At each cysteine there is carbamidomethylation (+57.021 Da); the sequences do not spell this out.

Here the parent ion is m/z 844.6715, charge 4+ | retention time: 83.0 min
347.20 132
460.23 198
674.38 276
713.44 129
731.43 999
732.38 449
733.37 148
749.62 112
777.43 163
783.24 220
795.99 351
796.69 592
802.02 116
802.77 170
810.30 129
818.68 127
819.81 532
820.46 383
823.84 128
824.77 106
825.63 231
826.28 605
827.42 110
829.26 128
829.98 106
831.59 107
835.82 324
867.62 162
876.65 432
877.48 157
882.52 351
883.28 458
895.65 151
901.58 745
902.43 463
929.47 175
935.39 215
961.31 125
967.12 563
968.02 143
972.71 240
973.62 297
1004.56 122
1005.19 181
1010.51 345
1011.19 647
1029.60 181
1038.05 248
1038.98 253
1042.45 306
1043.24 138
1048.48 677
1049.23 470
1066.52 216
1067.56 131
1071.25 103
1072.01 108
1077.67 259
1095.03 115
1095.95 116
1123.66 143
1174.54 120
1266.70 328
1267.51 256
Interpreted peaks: y3 +ISK = 347.20; y4 +L = 460.23; y6 +TL = 674.38; y7 +G = 731.43; y9 +GL = 901.58; y11 +GA = 1029.60; y18^2+ = 819.81; b18^2+ = 1038.05; b19^2+ +G = 1066.52; b20^2+ +G = 1095.03; b21^2+ +G = 1123.66; b21^3+ = 749.62; b22^3+ +T = 783.24; b25^2+ +GAG = 1266.70; b26^3+ +L = 882.52; b28^3+ +GT = 935.39; b31^3+ +LLI = 1048.48; y7-18 = 713.44; y7 isotope = 732.38; y9 isotope = 902.43
Top candidate: KEAEGCDCLQGFQLTHSLGGGTGAGLGTLLISK - 99%
Calculated mass: 3374.6599 Da
Precursor error: -0.9 ppm
Share of listed intensity explained: 39%
Bonds covered: 14 of 32
Source protein: Tubulin beta chain (PIBRA_LOCUS9091, A0A9P0TPY5)
Measured neutral mass: 3374.657 Da
Order not fixed by the main ion series: K1-T15, H16-L18, G23-A24, S32-K33

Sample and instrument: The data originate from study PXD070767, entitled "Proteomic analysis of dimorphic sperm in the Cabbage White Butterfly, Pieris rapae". The sample was prepared from Pieris rapae rapae. Conditions of this sample: health: wild-caught adult male. Cleaved with trypsin. Spectra were acquired by CID fragmentation; the instrument was Orbitrap Fusion Lumos. Low-resolution MS/MS; allow 0.5 m/z on fragment masses.